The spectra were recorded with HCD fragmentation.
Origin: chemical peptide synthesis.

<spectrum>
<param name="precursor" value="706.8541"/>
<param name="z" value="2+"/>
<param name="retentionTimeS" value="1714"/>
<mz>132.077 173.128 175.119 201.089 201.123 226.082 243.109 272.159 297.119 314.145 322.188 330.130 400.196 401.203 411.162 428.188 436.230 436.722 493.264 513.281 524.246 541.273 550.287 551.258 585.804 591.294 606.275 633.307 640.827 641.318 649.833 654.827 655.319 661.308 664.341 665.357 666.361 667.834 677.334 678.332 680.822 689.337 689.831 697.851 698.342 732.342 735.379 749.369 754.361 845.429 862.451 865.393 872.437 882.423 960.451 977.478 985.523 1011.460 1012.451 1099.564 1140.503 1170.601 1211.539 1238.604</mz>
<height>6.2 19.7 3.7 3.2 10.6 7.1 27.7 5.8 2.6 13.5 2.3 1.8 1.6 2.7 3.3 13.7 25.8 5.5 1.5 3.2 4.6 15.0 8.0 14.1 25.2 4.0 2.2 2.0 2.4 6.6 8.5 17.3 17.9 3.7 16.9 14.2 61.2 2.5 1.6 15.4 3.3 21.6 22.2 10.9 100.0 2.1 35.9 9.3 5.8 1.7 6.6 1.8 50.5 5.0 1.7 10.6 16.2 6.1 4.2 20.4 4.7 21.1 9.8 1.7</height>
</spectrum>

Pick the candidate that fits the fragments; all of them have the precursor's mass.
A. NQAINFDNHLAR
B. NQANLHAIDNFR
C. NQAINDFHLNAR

(B)
Matched fragment ions of the b and y series: 12 for A, 23 for B and 12 for C.

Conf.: secure, 99%
Fragment ions: y1 = 175.119, b2-NH3 = 226.082, b2 = 243.109, b3-NH3 = 297.119, b3 = 314.145, y2 = 322.188, a4 = 400.196, b4-NH3 = 411.162, b4 = 428.188, y3 = 436.230, y7++ = 436.722, y8++ = 493.264, a5 = 513.281, b5-NH3 = 524.246, b5 = 541.273, y9++ = 550.287, y4 = 551.258, y10++ = 585.804, y11-H2O++ = 640.827, y11-NH3++ = 641.318, y11++ = 649.833, b6-NH3 = 661.308, y5 = 664.341, b6 = 678.332, p-H2O++ = 697.851, p-NH3++ = 698.342, b7-NH3 = 732.342, y6 = 735.379, b7 = 749.369, b8-NH3 = 845.429, b8 = 862.451, y7 = 872.437, b9-NH3 = 960.451, b9 = 977.478, y8 = 985.523, y9 = 1099.564, y10 = 1170.601
Another precursor seems to contribute: SIAEEQYSDLEK, 2+, precursor 706.33. Ions: b2 = 201.123, b3 = 272.159, b4 = 401.203, y5 = 591.294, y6 = 754.361, y7 = 882.423, y8 = 1011.460, y9 = 1140.503, y10 = 1211.539